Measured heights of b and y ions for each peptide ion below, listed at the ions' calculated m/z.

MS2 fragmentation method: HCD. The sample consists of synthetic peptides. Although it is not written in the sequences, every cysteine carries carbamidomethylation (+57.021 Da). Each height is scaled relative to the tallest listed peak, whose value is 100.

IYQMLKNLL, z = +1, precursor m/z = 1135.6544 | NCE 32
<peaks>
277.155	10 <b2>
405.213	100 <b3>
487.324	24 <y4>
536.254	44 <b4>
600.408	4 <y5>
649.338	16 <b5>
777.433	5 <b6>
891.476	32 <b7>
1004.560	23 <b8>
</peaks>

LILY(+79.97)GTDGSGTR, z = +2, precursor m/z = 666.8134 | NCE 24
<peaks>
175.119	1 <y1>
227.175	29 <b2>
333.188	2 <y3>
340.259	8 <b3>
420.220	1 <y4>
477.242	7 <y5>
553.729	100 <y10++>
583.289	9 <b4>
592.269	7 <y6>
610.271	13 <y11++>
640.311	1 <b5>
693.316	4 <y7>
741.358	1 <b6>
750.338	24 <y8>
856.385	2 <b7>
993.367	26 <y9>
1106.451	36 <y10>
</peaks>

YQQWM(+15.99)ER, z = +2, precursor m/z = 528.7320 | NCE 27
<peaks>
175.119	12 <y1>
292.129	51 <b2>
304.162	8 <y2>
420.188	8 <b3>
447.200	12 <y6++>
451.197	12 <y3>
637.276	37 <y4>
765.335	100 <y5>
893.393	5 <y6>
</peaks>

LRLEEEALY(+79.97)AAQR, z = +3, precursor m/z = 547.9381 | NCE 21
<peaks>
175.119	10 <y1>
223.130	2 <y4++>
270.192	2 <b2>
303.178	10 <y2>
321.184	1 <b5++>
344.644	8 <y5++>
374.215	22 <y3>
385.706	12 <b6++>
401.186	86 <y6++>
421.224	39 <b7++>
436.705	36 <y7++>
445.252	46 <y4>
477.766	25 <b8++>
501.226	3 <y8++>
512.319	4 <b4>
599.281	60 <b9++>
634.800	13 <b10++>
641.362	9 <b5>
670.318	5 <b11++>
688.281	100 <y5>
734.348	3 <b12++>
770.404	33 <b6>
801.365	31 <y6>
841.441	92 <b7>
872.403	8 <y7>
954.525	18 <b8>
1197.555	2 <b9>
</peaks>

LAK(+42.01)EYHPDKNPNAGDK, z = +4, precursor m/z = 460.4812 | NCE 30
<peaks>
147.113	25 <y1>
185.128	32 <b2>
262.140	6 <y2>
301.151	30 <y6++>
319.161	17 <y3>
352.509	14 <y10+++>
355.234	11 <b3>
358.172	2 <y7++>
390.198	27 <y4>
392.703	5 <b6++>
398.195	2 <y11+++>
422.220	9 <y8++>
452.549	3 <y12+++>
479.733	7 <y9++>
484.277	7 <b4>
495.564	4 <y13+++>
504.241	16 <y5>
528.259	95 <y10++>
552.266	100 <y14+++>
562.790	2 <b9++>
575.945	71 <y15+++>
596.789	24 <y11++>
601.294	78 <y6>
619.812	2 <b10++>
647.340	4 <b5>
678.321	26 <y12++>
715.337	22 <y7>
742.842	77 <y13++>
784.399	4 <b6>
827.895	24 <y14++>
843.432	11 <y8>
958.459	8 <y9>
1055.512	32 <y10>
</peaks>

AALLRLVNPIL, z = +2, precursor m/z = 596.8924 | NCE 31
<peaks>
132.102	4 <y1>
143.081	4 <b2>
245.186	2 <y2>
256.166	5 <b3>
342.239	15 <y3>
369.250	2 <b4>
426.277	29 <b8++>
456.282	5 <y4>
474.803	21 <b9++>
525.351	3 <b5>
638.435	3 <b6>
737.503	19 <b7>
824.535	2 <y7>
851.546	100 <b8>
937.619	2 <y8>
1061.683	2 <b10>
</peaks>

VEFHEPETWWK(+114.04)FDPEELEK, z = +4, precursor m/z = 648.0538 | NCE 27
<peaks>
147.113	8 <y1>
229.118	18 <b2>
276.155	7 <y2>
321.648	4 <b5++>
370.174	2 <b6++>
372.692	60 <y6++>
389.239	9 <y3>
430.206	2 <y7++>
434.695	6 <b7++>
485.219	7 <b8++>
513.246	7 <b4>
518.282	16 <y4>
528.581	2 <b11+++>
540.928	1 <y11+++>
578.259	7 <b9++>
624.809	23 <y9++>
642.288	26 <b5>
647.325	13 <y5>
671.299	4 <b10++>
691.311	16 <b15+++>
717.849	51 <y10++>
738.676	3 <y16+++>
739.341	2 <b6>
744.377	100 <y6>
787.699	15 <y17+++>
792.367	7 <b11++>
810.888	14 <y11++>
830.713	13 <y18+++>
859.404	31 <y7>
861.412	9 <y12++>
865.902	3 <b12++>
868.384	17 <b7>
923.415	10 <b13++>
969.431	22 <b8>
974.460	9 <y14++>
1006.473	45 <y8>
1155.510	15 <b9>
1157.526	2 <b17++>
1248.611	9 <y9>
1341.590	4 <b10>
1434.690	2 <y10>
</peaks>

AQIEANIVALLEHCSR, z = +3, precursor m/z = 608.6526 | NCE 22
<peaks>
200.103	38 <b2>
313.187	7 <b3>
442.230	2 <b4>
542.782	2 <y9++>
559.241	1 <y4>
656.346	4 <y11++>
688.283	2 <y5>
691.864	11 <y12++>
756.385	43 <y13++>
812.927	100 <y14++>
985.488	2 <y8>
1084.557	1 <y9>
</peaks>